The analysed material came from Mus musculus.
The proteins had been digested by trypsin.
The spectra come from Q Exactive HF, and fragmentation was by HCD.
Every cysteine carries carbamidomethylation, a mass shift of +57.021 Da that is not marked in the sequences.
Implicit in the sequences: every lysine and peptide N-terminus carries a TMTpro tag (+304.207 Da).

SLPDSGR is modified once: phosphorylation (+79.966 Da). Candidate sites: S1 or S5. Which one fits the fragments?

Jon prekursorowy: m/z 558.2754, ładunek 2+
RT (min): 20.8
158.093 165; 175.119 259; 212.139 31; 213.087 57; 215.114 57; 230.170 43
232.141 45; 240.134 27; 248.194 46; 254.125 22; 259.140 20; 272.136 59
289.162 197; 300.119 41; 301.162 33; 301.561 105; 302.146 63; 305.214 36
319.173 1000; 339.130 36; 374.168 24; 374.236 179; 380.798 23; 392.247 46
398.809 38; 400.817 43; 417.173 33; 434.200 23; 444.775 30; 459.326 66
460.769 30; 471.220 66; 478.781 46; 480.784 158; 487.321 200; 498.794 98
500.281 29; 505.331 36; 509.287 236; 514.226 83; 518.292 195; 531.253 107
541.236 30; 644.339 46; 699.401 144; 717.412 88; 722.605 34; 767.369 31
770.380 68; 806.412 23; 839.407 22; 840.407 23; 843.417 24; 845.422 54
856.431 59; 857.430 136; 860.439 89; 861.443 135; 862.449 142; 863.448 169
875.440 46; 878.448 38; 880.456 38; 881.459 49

The fragment evidence, y3 at 319.173, y5 at 531.253 and y6 at 644.339, agrees with S1 but not with S5. Site = S1; peptide = S(ph)LPDSGR.

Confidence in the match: 0.90
Also possible: S(ph)IPDSGR - 0.05
Fragment annotation under the best match: 175.119 [y1], 232.141 [y2], 319.173 [y3], 434.200 [y4], 531.253 [y5], 644.339 [y6], 158.093 [y1-NH3], 215.114 [y2-NH3], 301.162 [y3-H2O], 302.146 [y3-NH3], 417.173 [y4-NH3], 514.226 [y5-NH3], 487.321 [b2-H3PO4], 699.401 [b4-H3PO4], 509.287 [precursor-H3PO4 2+], 213.087 [internal PD], 300.119 [internal PDS], 305.214 [cleaved tag]